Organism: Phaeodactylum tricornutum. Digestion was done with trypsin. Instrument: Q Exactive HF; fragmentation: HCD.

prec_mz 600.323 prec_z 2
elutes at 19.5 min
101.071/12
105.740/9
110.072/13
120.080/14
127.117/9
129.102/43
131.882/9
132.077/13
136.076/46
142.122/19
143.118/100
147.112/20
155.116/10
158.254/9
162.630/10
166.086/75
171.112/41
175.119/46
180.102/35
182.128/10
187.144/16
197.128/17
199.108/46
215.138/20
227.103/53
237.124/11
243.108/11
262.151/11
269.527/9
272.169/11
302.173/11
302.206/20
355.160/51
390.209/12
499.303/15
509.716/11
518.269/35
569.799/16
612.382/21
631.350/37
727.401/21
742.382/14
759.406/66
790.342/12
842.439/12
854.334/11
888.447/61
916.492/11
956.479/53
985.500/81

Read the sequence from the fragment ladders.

Neutral precursor mass: 1198.631 Da, from m/z 600.323 at charge 2+.

Starting from water plus a proton (19.018), the y series reads from the C-terminus:
y1 175.119: +156.101 = R
y2 262.151: +87.032 = S
y3 390.209: +128.058 = Q
y4 518.269: +128.060 = Q
y5 631.350: +113.081 = L/I
y6 759.406: +128.056 = Q
y7 888.447: +129.041 = E
y8 985.500: +97.053 = P
MH+ minus the last y ion: 214.14 = tentatively L/I + T, order unknown

Partial sequence: [gap 214.14]PEQLQQSR. Each L may be isoleucine.

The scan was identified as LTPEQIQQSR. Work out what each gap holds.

214.14: LT, 214.132 by calculation
Whole peptide: calculated 1198.631 Da, measured 1198.631.

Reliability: secure
Peak identities: 101.071 (imm. Q), 175.119 (y1), 187.144 (a2), 197.128 (b2-H2O), 215.138 (b2), 262.151 (y2), 355.160 (int(PEQ)), 390.209 (y3), 518.269 (y4), 631.350 (y5), 742.382 (y6-NH3), 759.406 (y6), 888.447 (y7), 985.500 (y8)